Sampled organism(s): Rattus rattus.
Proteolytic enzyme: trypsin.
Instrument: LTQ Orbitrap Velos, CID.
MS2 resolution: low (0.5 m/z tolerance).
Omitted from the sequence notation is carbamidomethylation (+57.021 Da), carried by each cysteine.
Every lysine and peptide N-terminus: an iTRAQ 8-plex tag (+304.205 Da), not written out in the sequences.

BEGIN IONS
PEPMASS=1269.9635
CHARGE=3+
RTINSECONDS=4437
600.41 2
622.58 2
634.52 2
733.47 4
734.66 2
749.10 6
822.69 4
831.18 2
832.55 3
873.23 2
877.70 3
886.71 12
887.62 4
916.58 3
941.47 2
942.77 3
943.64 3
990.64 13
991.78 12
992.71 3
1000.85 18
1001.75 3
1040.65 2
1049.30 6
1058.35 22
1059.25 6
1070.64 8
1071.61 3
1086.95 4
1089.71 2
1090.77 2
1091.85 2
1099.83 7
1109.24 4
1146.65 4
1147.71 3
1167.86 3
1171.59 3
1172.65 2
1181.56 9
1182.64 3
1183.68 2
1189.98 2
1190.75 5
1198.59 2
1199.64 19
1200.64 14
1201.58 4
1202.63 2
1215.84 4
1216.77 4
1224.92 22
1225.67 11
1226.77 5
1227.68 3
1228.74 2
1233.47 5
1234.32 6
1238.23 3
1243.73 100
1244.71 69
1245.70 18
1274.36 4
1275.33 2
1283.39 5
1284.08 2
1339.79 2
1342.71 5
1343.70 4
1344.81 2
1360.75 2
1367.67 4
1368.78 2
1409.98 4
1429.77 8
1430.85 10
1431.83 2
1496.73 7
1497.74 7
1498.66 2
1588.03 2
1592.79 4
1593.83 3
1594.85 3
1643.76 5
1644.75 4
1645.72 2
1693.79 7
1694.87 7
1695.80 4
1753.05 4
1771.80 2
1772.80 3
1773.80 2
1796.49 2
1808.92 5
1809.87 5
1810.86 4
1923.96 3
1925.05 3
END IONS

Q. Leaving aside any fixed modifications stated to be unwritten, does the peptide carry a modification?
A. No.

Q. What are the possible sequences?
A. TSYREEEPAEFQIDDTYSVPGVGTVVSGTTLR
Posterior probability: 0.99
Close rivals: nothing close

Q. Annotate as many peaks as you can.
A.
- y6, 634.52
- y7, 733.47
- y7 iso1, 734.66
- y8, 832.55
- b12++, 886.71
- y9-NH3, 916.58
- b5, 941.47
- y10, 990.64
- b14++, 1000.85
- b15++, 1058.35
- b6, 1070.64
- y11, 1089.71
- y12, 1146.65
- y12 iso1, 1147.71
- b7, 1199.64
- b7 iso1, 1200.64
- b18-H2O++, 1224.92
- y13, 1243.73
- y13 iso1, 1244.71
- y14, 1342.71
- y14 iso1, 1343.70
- b9, 1367.67
- b9 iso1, 1368.78
- y15, 1429.77
- b10, 1496.73
- b10 iso1, 1497.74
- b26++, 1588.03
- y16, 1592.79
- y16 iso1, 1593.83
- b11, 1643.76
- b11 iso1, 1644.75
- b12, 1771.80
- b12 iso1, 1772.80
- y18, 1808.92
- y18 iso1, 1809.87
- y19, 1923.96
- y19 iso1, 1925.05